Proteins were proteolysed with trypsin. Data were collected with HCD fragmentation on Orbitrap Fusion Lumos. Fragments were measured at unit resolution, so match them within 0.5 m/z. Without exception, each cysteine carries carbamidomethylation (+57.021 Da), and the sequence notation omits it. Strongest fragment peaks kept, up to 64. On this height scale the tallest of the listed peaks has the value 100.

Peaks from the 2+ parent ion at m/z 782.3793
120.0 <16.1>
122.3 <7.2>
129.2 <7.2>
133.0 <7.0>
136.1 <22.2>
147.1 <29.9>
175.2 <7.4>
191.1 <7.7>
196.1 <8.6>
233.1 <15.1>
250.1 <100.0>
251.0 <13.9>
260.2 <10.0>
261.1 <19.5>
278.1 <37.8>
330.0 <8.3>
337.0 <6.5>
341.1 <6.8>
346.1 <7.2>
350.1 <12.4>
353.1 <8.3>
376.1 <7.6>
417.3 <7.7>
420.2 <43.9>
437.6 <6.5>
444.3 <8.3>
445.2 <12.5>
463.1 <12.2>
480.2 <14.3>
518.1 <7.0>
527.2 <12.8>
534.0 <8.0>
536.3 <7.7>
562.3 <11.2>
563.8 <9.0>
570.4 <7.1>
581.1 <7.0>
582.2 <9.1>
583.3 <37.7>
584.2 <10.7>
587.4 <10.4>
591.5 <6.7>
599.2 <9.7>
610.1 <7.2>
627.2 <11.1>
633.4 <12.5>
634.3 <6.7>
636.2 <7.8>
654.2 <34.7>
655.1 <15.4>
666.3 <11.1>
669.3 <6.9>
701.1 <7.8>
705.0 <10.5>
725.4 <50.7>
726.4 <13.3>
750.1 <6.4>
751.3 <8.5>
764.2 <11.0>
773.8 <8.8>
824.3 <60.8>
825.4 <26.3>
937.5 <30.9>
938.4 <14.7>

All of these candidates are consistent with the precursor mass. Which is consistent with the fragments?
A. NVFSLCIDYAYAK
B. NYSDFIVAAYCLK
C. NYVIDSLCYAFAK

B
b and y ions with a match: 2 for A, 11 for B and 5 for C.

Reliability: high, 99%
Identified fragments:
y1+ 147.1
y2+ 260.2
y3+ 420.2
y4+ 583.3
y5+ 654.2
y6+ 725.4
y7+ 824.3
y8+ 937.5
b2+ 278.1
b4+ 480.2
b5+ 627.2
y1-H2O+ 129.2
y5-H2O+ 636.2
b2-NH3+ 261.1
b4-NH3+ 463.1
b5-NH3+ 610.1
a2+ 250.1
a5+ 599.2
Imm-F 120.0
Imm-Y 136.1
y4+ iso1 584.2
y5+ iso1 655.1
y6+ iso1 726.4
y7+ iso1 825.4
y8+ iso1 938.4